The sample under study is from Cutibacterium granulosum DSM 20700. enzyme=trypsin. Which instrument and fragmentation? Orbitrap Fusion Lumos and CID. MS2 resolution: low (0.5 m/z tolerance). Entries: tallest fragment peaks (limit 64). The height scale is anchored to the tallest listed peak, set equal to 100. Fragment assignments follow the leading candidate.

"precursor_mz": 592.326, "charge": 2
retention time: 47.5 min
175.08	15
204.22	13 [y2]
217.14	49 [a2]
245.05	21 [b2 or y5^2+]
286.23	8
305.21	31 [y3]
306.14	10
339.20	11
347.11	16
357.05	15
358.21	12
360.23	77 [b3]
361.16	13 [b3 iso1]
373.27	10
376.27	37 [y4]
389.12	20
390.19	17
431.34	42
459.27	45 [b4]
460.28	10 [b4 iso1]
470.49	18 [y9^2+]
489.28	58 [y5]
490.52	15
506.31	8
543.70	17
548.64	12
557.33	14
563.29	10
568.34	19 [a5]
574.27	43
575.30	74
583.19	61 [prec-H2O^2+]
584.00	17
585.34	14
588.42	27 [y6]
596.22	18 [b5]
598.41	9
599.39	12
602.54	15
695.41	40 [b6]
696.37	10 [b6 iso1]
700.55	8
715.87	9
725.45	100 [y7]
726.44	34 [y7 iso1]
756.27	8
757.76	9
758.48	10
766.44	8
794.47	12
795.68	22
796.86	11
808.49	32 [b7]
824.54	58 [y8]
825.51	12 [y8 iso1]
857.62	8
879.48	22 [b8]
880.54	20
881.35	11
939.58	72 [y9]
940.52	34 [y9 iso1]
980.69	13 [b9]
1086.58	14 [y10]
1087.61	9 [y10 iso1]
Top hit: PFDVHVLATGK
Assignment confidence: near certain
Modifications: none; Formula: C55H86N14O15; Monoisotopic mass: 1182.6397 Da; Matched intensity: 62%; Bond coverage: 9 of 10; Source protein: Proline--tRNA ligase (proS, U1F940); Protein's organism: Cutibacterium granulosum; Precursor neutral mass: 1182.637 Da; Residues the ladder does not order: G10-K11